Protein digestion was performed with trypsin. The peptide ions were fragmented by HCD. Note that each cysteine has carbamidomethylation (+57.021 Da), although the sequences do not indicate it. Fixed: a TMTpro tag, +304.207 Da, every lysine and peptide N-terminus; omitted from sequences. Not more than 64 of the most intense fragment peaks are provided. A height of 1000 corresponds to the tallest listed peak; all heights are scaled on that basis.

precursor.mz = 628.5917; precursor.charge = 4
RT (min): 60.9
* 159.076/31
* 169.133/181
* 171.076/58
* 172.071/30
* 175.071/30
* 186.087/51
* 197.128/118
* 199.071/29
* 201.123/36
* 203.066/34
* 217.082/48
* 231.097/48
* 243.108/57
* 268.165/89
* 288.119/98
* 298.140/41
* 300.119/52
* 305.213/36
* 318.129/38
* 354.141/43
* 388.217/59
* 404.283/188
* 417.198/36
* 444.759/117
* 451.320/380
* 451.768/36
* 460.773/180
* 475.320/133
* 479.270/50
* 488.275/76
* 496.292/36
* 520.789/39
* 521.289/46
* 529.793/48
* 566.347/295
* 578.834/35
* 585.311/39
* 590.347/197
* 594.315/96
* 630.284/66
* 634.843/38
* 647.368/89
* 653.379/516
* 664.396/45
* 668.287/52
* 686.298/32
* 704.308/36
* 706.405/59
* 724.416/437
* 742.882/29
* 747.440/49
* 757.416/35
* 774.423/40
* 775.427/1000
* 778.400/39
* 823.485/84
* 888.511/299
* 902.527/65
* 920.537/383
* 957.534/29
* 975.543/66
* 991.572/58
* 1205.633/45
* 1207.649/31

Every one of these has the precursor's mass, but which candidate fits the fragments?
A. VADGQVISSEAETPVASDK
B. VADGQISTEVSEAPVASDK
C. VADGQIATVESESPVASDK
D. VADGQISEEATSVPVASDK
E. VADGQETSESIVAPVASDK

Choice B (VADGQISTEVSEAPVASDK). The matched b and y ions number 12 for A, 18 for B, 13 for C, 14 for D and 14 for E.

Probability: 99%
Assignments: 775.427 b5, 653.379 y3, 724.416 y4, 920.537 y6, 451.320 y1, 888.511 b6, 566.347 y2, 590.347 b3, 404.283 b1, 169.133 int. PV-CO, 460.773 y6++, 475.320 b2, 197.128 int. PV, 288.119 int. SEA, 647.368 b4, 268.165 int. APV, 823.485 y5, 975.543 b7, 902.527 y6-H2O, 706.405 y4-H2O, 991.572 y7, 300.119 int. STE-H2O, 186.087 int. GQ, 231.097 int. TE, 217.082 int. SE, 1205.633 b9, 298.140 int. EAP, 318.129 int. STE, 201.123 int. IS, 417.198 int. STEV, 451.768 y6-H2O++, 496.292 y7++, 305.213 intact tag, 757.416 b5-H2O, 203.066 int. SD, 159.076 int. AS, 1207.649 y9, 175.071 int. SD-CO, 957.534 b7-H2O, 199.071 int. SE-H2O